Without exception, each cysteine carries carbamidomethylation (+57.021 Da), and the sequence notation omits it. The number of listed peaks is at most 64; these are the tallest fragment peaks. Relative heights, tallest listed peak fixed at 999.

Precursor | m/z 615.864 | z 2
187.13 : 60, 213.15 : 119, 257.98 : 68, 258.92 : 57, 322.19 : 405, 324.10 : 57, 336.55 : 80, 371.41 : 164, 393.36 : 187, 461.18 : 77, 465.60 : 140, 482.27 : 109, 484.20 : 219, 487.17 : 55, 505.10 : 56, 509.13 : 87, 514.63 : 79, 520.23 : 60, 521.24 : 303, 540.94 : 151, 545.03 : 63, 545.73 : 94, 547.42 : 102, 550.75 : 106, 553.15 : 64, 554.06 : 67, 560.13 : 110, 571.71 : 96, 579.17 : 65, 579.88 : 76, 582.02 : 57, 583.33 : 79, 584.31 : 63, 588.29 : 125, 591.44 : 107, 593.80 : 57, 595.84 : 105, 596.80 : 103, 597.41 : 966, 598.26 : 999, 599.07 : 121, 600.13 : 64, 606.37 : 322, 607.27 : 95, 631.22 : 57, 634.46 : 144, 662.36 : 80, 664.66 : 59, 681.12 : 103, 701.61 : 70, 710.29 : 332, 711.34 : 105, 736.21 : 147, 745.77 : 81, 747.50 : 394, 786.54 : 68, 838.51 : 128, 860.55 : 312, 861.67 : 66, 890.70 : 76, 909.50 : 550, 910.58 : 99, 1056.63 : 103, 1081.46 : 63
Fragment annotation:
b2+ 187.13
b3+ 257.98
y2+ 322.19
b4+ 371.41
y3+ 393.36
b5+ 484.20
y4+ 521.24
b6+ 597.41
precursor-H2O++ 606.37
y5+ 634.46
b7+ 710.29
b7+ iso1 711.34
y6+ 747.50
b8+ 838.51
y7+ 860.55
y7+ iso1 861.67
b9+ 909.50
b9+ iso1 910.58
b10+ 1056.63
ID: DAAIIILQAFR
Estimated confidence: 99%
Also possible: none close
Intensity explained: 51%
Backbone bonds with an ion: 9 of 10
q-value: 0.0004
Protein: Peptidyl-prolyl cis-trans isomerase (KP509_17G056700, A0A8T2SVA3)
Taxon: Ceratopteris richardii
Measured neutral mass: 1229.713 Da

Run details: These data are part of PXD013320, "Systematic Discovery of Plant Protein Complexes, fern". Organism of origin: Ceratopteris richardii. The sample: run type: fraction series; material: frond extract; extract: native extract, size exclusion chromatography. Proteolytic enzyme: trypsin. MS used: Orbitrap Fusion. Fragments were measured at unit resolution, so match them within 0.5 m/z.